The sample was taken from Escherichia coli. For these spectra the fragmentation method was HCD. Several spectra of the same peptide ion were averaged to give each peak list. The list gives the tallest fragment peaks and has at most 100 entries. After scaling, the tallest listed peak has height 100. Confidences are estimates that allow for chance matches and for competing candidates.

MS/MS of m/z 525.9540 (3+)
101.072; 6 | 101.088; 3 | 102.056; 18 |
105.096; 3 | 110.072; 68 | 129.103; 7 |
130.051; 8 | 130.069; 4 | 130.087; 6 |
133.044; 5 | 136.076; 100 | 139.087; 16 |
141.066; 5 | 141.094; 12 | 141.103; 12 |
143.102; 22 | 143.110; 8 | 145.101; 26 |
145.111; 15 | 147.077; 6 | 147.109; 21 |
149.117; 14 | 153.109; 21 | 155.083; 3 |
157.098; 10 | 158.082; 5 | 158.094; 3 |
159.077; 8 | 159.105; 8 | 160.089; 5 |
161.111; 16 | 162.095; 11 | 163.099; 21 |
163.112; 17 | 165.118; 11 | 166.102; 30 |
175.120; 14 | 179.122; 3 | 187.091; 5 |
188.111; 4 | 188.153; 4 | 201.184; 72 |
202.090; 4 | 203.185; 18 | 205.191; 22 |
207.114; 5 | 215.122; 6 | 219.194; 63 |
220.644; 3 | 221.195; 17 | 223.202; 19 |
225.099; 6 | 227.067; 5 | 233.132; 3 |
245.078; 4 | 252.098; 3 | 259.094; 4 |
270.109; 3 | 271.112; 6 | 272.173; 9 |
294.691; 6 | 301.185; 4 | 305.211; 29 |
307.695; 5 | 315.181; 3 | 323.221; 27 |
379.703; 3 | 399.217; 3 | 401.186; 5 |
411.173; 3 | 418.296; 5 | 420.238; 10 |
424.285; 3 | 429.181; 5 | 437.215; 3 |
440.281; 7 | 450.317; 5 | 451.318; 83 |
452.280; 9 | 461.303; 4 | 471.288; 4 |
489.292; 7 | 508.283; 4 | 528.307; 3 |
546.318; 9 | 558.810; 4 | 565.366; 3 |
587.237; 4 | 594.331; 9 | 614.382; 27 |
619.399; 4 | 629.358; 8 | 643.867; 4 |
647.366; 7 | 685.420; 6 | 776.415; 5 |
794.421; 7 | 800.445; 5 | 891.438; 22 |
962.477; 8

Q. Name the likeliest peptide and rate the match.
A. {"[iTRAQ8plex]-PSGTEDAYK[iTRAQ8plex]": "99%"}

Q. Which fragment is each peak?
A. 136.08 Imm-Y | 451.32 y1 | 305.21 whole tag | 614.38 y2 | 891.44 b6 | 102.06 Imm-E | 546.32 b3 | 629.36 b4-H2O | 962.48 b7 | 489.29 b2 | 647.37 b4 | 685.42 y3 | 307.70 y2^2 | 800.45 y4 | 776.42 b5 | 461.30 a2 | 471.29 b2-H2O | 528.31 b3-H2O

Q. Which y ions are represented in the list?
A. y1, y2, y3 and y4.

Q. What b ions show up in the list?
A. b2, b3, b4, b5, b6 and b7.

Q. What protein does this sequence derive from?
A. Phosphoglucomutase (pgm, P36938), residues 508 to 516.